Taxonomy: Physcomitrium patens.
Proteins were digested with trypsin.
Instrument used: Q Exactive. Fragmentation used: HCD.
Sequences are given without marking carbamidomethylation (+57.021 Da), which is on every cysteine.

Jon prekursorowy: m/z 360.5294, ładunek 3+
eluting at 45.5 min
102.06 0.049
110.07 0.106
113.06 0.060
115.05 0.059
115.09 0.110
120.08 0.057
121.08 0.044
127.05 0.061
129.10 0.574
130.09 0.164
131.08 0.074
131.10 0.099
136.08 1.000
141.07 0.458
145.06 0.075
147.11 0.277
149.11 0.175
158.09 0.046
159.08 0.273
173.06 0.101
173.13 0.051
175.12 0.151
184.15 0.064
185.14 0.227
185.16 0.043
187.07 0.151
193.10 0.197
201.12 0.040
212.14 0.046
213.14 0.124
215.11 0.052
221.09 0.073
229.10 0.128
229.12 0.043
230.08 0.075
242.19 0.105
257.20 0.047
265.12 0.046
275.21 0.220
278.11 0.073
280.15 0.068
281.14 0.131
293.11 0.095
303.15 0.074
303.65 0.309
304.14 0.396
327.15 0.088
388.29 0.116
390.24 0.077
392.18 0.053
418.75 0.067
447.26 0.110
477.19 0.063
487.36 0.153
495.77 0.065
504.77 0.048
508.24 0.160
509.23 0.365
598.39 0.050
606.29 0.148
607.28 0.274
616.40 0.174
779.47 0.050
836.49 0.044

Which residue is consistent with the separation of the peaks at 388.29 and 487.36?
The peaks are 99.07 apart, matching valine (V) with residue mass 99.07.

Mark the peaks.
102.06	imm. E
129.10	y1-H2O
130.09	y1-NH3
136.08	imm. Y
147.11	y1
159.08	a2
187.07	b2
230.08	internal-DGG
257.20	y2-H2O
275.21	y2
278.11	internal-GGY
388.29	y3
390.24	y6(2+)
392.18	internal-YEV
418.75	y7(2+)
447.26	y8(2+)
487.36	y4
495.77	y9-H2O(2+)
504.77	y9(2+)
598.39	y5-H2O
616.40	y5
779.47	y6
836.49	y7

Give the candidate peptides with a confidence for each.
ADGGYEVIKK
Certainty: 0.99

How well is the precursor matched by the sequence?
Using the theoretical m/z of 360.5292, one obtains an error of +0.5 ppm.